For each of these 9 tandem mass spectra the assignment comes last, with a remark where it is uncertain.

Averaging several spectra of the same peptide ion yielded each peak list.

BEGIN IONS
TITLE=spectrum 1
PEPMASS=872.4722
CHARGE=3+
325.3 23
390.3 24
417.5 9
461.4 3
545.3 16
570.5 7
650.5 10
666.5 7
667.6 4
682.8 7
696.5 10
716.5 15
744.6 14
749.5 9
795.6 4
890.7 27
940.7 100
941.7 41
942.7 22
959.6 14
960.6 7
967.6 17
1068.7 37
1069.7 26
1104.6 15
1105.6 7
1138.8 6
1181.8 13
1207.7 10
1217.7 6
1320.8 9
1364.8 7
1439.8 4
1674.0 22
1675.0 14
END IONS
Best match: YPAGVDLLLPVIFIHHDPDIWGK
Match confidence: high
Calculated mass: 2614.3948 Da
Assigned peaks: y3 390.3, y14 1674.0, y8 967.6, y9 1104.6, b7 716.5, y14 13C 1675.0, y11 1364.8, y11++ 682.8, y9 13C 1105.6, b11 1138.8, y10 1217.7

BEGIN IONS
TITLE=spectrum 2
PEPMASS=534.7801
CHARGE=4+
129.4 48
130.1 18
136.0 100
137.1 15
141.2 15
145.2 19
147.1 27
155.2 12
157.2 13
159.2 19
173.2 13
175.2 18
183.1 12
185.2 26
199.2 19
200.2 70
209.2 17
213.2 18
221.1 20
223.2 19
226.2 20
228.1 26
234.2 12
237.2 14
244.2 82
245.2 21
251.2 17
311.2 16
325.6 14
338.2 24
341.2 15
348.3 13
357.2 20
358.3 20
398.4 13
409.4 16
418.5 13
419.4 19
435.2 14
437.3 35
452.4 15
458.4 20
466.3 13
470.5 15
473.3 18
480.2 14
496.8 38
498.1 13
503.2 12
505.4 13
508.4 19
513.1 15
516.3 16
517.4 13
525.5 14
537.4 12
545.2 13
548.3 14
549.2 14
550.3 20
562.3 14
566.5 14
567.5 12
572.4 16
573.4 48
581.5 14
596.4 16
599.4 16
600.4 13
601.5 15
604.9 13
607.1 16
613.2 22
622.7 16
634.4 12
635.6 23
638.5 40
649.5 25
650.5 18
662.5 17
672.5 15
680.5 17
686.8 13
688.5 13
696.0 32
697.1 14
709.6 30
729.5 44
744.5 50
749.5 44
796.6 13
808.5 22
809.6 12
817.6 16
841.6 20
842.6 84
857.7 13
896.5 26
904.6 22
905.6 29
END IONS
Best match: VSLHVLPN(+0.98)SGHWVHVDNPK
Match confidence: very high
Calculated mass: 2135.0912 Da
Assigned peaks: y2 244.2, y13++ 744.5, y11++ 638.5, y13+++ 496.8, b4 437.3, y12++ 696.0, y1 147.1, b6 649.5, y7 808.5, y2-H2O 226.2, y3 358.3, immonium W 159.2, y4 473.3, y5 572.4, y3-NH3 341.2, y9++ 566.5, y7 13C 809.6

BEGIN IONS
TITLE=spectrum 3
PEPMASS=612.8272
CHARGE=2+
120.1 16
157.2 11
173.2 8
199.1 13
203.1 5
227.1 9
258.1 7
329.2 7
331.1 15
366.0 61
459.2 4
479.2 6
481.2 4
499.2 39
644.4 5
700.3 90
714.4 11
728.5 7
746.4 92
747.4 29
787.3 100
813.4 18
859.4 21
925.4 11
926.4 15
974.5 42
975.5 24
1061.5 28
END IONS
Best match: YSDIASLGSLAK
Match confidence: high
Calculated mass: 1223.6398 Da
Assigned peaks: y8 746.4, b3 366.0, y10 974.5, y8 13C 747.4, y11 1061.5, y10 13C 975.5, y9 859.4, y3 331.1, y7-H2O++ 329.2, y8-H2O 728.5, b4 479.2

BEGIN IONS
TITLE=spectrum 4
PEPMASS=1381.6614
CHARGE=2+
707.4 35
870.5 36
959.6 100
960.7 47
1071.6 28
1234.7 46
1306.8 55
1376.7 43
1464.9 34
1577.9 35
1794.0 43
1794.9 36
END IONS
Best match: YTDLETFVESNSAAFQSDNNLGLVK
Match confidence: high
Calculated mass: 2761.3083 Da
Assigned peaks: y9 959.6, y9 13C 960.7, y11 1234.7, y13 1376.7, y17 1794.0, y17 13C 1794.9, b7 870.5, y15 1577.9

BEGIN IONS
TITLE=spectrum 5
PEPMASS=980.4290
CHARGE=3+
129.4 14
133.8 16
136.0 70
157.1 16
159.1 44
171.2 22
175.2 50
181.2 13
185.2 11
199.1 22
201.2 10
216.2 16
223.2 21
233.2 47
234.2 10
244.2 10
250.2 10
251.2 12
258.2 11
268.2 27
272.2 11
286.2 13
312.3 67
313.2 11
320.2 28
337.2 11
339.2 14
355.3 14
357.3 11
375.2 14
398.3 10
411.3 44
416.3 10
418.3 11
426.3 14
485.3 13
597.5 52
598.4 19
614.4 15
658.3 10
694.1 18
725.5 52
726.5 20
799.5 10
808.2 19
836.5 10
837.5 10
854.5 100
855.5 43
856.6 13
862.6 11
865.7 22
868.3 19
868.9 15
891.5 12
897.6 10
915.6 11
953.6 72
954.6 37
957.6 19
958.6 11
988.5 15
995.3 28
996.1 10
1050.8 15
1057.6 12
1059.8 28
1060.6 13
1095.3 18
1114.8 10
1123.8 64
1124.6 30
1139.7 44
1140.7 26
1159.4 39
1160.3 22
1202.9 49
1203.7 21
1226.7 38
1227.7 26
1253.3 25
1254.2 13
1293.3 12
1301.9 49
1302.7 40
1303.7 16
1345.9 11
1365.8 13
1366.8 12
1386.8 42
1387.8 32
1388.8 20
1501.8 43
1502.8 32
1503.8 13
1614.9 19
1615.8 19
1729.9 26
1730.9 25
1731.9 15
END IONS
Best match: YSSPTSAGAEC(+57.02)VDLDC(+57.02)SWVEQWVHR
Match confidence: very high
Calculated mass: 2938.2650 Da
Assigned peaks: y6 854.5, y7 953.6, y2 312.3, y18++ 1123.8, y4 597.5, y5 725.5, y1 175.2, y20++ 1202.9, y22++ 1301.9, b2-H2O 233.2, immonium W 159.1, y3 411.3, y8 1139.7, y11 1501.8, y6 13C 855.5, y10 1386.8, y19++ 1159.4, y9 1226.7, y7 13C 954.6, y10 13C 1387.8, y11 13C 1502.8, b3-H2O 320.2, y15++ 995.3, y16++ 1059.8, y13 1729.9, y8 13C 1140.7, y9 13C 1227.7, y21++ 1253.3, y13 13C 1730.9, y13++ 865.7, a2 223.2, y5 13C 726.5, y12++ 808.2, y12 13C 1615.8, y12 1614.9, y4 13C 598.4, y17++ 1095.3, y10++ 694.1, b2 251.2, y6-NH3 837.5, y6-H2O 836.5

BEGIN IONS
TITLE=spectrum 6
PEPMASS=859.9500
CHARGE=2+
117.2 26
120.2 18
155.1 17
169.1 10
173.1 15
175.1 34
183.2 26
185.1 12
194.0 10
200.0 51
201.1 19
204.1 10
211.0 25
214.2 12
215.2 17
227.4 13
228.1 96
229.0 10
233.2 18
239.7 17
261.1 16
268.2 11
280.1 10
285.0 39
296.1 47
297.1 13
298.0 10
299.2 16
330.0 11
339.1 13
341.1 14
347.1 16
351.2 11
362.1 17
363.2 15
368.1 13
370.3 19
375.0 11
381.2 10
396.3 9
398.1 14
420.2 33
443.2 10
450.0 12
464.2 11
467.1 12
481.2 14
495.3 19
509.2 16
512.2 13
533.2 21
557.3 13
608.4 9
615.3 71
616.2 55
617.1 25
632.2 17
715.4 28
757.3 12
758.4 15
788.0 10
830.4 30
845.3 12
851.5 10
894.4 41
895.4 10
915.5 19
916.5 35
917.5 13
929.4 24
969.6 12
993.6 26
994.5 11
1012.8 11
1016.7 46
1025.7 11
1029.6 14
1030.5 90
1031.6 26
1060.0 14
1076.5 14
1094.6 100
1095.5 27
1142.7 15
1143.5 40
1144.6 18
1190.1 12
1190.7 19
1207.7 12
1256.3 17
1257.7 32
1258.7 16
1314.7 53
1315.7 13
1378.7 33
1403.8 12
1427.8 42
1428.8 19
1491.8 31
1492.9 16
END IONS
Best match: VQLGNITVDM(+15.99)VLGGMR
Match confidence: very high
Calculated mass: 1717.8855 Da
Assigned peaks: y10 1094.6, b2 228.1, a2 200.0, y8 894.4, y1 175.1, y4 420.2, y13 1378.7, y14 1491.8, y10 13C 1095.5, y9 993.6, b2-NH3 211.0, y5 533.2, b5-NH3 495.3, a4 370.3, y6 632.2, y14 13C 1492.9, y3 363.2, y10-H2O 1076.5, b3 341.1, b4 398.1, b5 512.2, y11 1207.7, y9 13C 994.5, y8 13C 895.4, b4-NH3 381.2, b6-NH3 608.4

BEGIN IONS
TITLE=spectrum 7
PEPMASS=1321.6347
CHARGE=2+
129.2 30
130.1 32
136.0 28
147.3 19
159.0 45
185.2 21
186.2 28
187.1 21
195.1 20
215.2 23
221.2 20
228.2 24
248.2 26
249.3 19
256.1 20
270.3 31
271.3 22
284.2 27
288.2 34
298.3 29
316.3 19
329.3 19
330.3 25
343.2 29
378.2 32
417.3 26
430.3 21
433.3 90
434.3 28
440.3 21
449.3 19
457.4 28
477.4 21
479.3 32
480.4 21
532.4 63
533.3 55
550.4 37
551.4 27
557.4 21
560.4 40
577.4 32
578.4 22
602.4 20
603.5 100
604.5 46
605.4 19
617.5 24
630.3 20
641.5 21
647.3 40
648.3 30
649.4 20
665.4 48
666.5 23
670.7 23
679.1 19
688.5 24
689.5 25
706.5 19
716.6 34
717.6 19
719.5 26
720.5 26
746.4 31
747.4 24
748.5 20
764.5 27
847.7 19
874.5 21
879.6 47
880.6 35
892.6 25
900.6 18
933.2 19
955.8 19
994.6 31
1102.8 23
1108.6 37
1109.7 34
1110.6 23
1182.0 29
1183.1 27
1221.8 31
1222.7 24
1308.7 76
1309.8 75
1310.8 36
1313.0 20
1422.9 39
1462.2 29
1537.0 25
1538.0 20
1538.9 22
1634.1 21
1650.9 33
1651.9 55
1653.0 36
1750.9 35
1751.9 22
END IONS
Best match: WTFDDVQVN(+0.98)DISLNDYLAVNATK
Match confidence: low
Could also be: WTFDDVQVNDISLN(+0.98)DYLAVNATK, low
Localization is not certain.
Assigned peaks for the leading candidate: y6 603.5, y4 433.3, y12 1308.7, y12 13C 1309.8, y5 532.4, y15 1651.9, b5 665.4, y8 879.6, y6 13C 604.5, b5-H2O 647.3, y10 1108.6, b4 550.4, y15 13C 1653.0, y16 1750.9, b2 288.2, y7 716.6, y1-NH3 130.1, b2-H2O 270.3, y9 994.6, y11 1221.8, b6-H2O 746.4, y1-H2O 129.2, y4 13C 434.3, b6 764.5, y2 248.2, b3-H2O 417.3, b7 892.6, y14 1537.0, y11 13C 1222.7, b5 13C 666.5, y16 13C 1751.9, b7-H2O 874.5, y14 13C 1538.0, y1 147.3, y7 13C 717.6

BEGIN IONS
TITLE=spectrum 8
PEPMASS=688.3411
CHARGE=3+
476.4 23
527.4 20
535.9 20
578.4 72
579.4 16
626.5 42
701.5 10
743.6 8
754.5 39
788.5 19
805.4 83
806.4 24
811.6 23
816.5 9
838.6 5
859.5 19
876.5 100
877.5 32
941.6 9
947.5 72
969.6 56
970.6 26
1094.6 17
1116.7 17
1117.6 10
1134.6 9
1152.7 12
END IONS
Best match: VRDAIAQGTGFAANLEC(+57.02)NR
Match confidence: high
Calculated mass: 2062.0014 Da
Assigned peaks: y7 876.5, y6 805.4, y8 947.5, y4 578.4, b10 969.6, b6 626.5, b7 754.5, y7 13C 877.5, b10 13C 970.6, y6 13C 806.4, b8 811.6, b10-H2O++ 476.4, a5 527.4, y6-NH3 788.5, y7-NH3 859.5, b11 1116.7, y9 1094.6, y4 13C 579.4, b11 13C 1117.6, y10-NH3 1134.6, b15++ 743.6

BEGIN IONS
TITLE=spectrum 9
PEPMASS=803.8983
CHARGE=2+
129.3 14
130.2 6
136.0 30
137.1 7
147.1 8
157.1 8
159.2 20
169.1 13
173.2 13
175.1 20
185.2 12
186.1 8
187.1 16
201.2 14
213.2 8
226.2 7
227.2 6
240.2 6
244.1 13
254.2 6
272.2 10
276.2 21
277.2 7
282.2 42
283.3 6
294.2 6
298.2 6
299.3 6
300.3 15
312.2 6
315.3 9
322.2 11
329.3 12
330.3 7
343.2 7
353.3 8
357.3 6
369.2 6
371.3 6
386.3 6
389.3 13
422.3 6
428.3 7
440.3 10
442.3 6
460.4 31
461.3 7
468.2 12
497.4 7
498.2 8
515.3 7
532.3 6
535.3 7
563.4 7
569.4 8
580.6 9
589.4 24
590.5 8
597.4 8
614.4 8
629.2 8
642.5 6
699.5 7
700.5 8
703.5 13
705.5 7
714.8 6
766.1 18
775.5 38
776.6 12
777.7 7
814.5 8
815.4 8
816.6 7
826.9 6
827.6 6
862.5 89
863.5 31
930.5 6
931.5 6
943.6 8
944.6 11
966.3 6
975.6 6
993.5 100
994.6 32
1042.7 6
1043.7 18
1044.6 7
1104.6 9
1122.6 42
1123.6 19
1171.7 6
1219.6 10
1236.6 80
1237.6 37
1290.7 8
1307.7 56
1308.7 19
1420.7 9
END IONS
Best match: VSLANEMSWEALTR
Match confidence: very high
Calculated mass: 1605.7821 Da
Assigned peaks: y8 993.5, y7 862.5, y10 1236.6, y11 1307.7, y9 1122.6, b3-H2O 282.2, y6 775.5, y10 13C 1237.6, y8 13C 994.6, y4 460.4, y7 13C 863.5, y5 589.4, y2 276.2, y1 175.1, y11 13C 1308.7, y9 13C 1123.6, b2 187.1, b3 300.3, y3 389.3, b2-H2O 169.1, y6 13C 776.6, b5-NH3 468.2, a3 272.2, y10-NH3 1219.6, y12 1420.7, y9-H2O 1104.6, b6 614.4, b8-H2O 814.5, y11-NH3 1290.7, b4-H2O 353.3, y1-H2O 157.1, b6-NH3 597.4, y5 13C 590.5, y8++ 497.4, y4 13C 461.3, a4 343.2, y4-H2O 442.3, y8-H2O 975.6

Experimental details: Sample from Zea mays. The fragmentation method was HCD. Fragment tolerance: 0.5 m/z.